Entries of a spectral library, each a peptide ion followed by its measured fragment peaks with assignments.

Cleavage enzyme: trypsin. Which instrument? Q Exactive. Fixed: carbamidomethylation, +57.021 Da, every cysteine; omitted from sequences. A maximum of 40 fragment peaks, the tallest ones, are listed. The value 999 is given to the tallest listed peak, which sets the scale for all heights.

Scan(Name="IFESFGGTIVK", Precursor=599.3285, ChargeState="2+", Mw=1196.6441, peak_list={110.071: 35, 120.081: (999, "imm(F)"), 129.102: (274, "y1-H2O+"), 130.086: (205, "y1-NH3+"), 136.075: 75, 147.113: (433, "y1+"), 169.133: 148, 183.112: 28, 197.128: 24, 200.102: 39, 200.139: 94, 203.102: 64, 207.112: 25, 211.143: 24, 217.136: 85, 228.133: 35, 233.165: (404, "a2+"), 234.144: 36, 242.185: 27, 246.180: (44, "y2+"), 249.122: (162, "int. FE-CO"), 261.160: (102, "b2+"), 261.199: 214, 277.117: (161, "int. FE"), 310.212: 47, 329.183: (29, "int. GGTI"), 338.207: 91, 339.209: 157, 373.280: 24, 432.188: 48, 442.283: 39, 519.385: 289, 561.229: 31, 574.355: (92, "y6+"), 621.419: 74, 721.423: (48, "y7+"), 747.554: 71, 808.448: (119, "y8+"), 937.495: (106, "y9+"), 1084.554: (47, "y10+")})
Confidence in the match: firm

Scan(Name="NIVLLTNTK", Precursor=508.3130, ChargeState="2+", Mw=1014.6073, peak_list={110.072: 63, 120.081: 999, 129.102: (95, "y1-H2O+"), 130.087: (35, "y1-NH3+"), 133.043: 46, 136.076: 69, 141.103: 34, 147.113: (52, "y1+"), 155.118: 50, 183.113: 41, 185.164: 45, 200.140: (231, "a2+"), 205.102: 33, 213.161: 34, 215.085: 24, 216.099: 30, 216.133: 29, 219.150: 443, 221.092: 38, 228.135: (53, "b2+"), 232.112: 91, 234.145: 104, 243.133: 45, 247.145: 91, 260.108: 17, 284.172: 19, 292.129: 25, 305.183: 42, 350.134: 19, 362.204: (119, "y3+"), 379.164: 22, 429.270: 41, 463.254: (41, "y4+"), 525.267: 144, 576.336: (27, "y5+"), 636.300: 24, 654.307: 80, 689.419: (39, "y6+"), 767.395: 141, 788.486: (36, "y7+")})
Confidence in the match: firm

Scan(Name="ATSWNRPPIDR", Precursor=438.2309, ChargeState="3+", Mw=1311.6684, peak_list={100.074: 136, 102.056: 35, 110.060: 49, 112.088: (38, "imm(R-NH3)"), 127.087: 57, 129.103: 53, 136.076: 29, 145.097: (154, "a2+"), 147.113: 30, 155.082: (62, "b2-H2O+"), 158.093: (26, "y1-NH3+"), 173.092: (105, "b2+"), 175.119: (310, "y1+"), 201.087: 26, 246.124: 102, 254.125: 37, 259.123: 39, 263.154: 38, 317.176: 97, 423.226: (28, "int. PPID"), 500.284: (86, "y4+"), 520.294: 42, 544.262: (88, "int. SWNR"), 547.230: 53, 579.325: (36, "y5-H2O+"), 597.337: (324, "y5+"), 632.339: 26, 676.383: 82, 693.369: 36, 753.438: (36, "y6+"), 850.453: (158, "y7-NH3+"), 867.480: (256, "y7+"), 879.448: 45, 966.482: 169, 1053.560: (409, "y8+"), 1122.582: (66, "y9-H2O+"), 1140.594: (999, "y9+"), 1205.618: 103, 1241.641: (173, "y10+"), 1251.624: 46})
Confidence in the match: firm

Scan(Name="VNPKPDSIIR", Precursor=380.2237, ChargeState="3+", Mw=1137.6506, peak_list={101.070: 114, 110.071: 38, 120.081: 107, 127.087: 45, 129.102: 774, 130.086: 84, 136.075: 93, 143.118: 49, 147.112: 213, 157.133: 37, 159.112: 104, 169.097: 150, 173.128: 35, 175.118: (160, "y1+"), 183.149: 139, 187.144: 790, 195.076: 65, 197.091: (61, "b2-NH3+"), 211.143: 75, 213.086: 34, 214.119: (52, "b2+"), 215.138: 45, 226.155: 131, 260.196: 37, 268.128: 55, 271.175: (54, "y2-NH3+"), 278.148: 50, 283.236: 61, 288.203: (124, "y2+"), 300.118: (67, "int. PDS"), 306.145: 86, 310.174: 36, 357.249: 334, 404.248: 34, 413.202: (39, "int. PDSI"), 414.748: (35, "y7++"), 488.317: (313, "y4+"), 545.329: 215, 603.344: (67, "y5+"), 700.397: (999, "y6+")})
Confidence in the match: firm